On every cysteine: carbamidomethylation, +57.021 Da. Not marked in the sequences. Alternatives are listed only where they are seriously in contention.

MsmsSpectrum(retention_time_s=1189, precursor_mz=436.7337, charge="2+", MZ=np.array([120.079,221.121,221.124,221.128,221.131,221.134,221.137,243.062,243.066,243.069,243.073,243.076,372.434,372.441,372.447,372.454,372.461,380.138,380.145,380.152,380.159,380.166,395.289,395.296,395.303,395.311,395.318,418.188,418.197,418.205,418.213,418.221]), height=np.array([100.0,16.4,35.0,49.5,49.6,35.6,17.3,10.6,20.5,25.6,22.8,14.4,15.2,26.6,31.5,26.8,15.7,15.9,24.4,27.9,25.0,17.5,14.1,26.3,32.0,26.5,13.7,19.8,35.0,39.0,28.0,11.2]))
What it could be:
1. QNLVENR: uncertain
Observed mass: 871.453 Da
Annotation: y3 +ENR 418.205

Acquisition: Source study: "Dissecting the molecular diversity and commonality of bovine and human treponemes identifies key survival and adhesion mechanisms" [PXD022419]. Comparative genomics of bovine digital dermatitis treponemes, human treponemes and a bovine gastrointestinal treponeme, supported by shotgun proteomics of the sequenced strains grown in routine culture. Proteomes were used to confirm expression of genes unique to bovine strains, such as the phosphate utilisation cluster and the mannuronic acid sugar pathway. Sample conditions: organism: Treponema pedis; material: cell pellet. Protease: trypsin. The spectra were recorded on Q Exactive.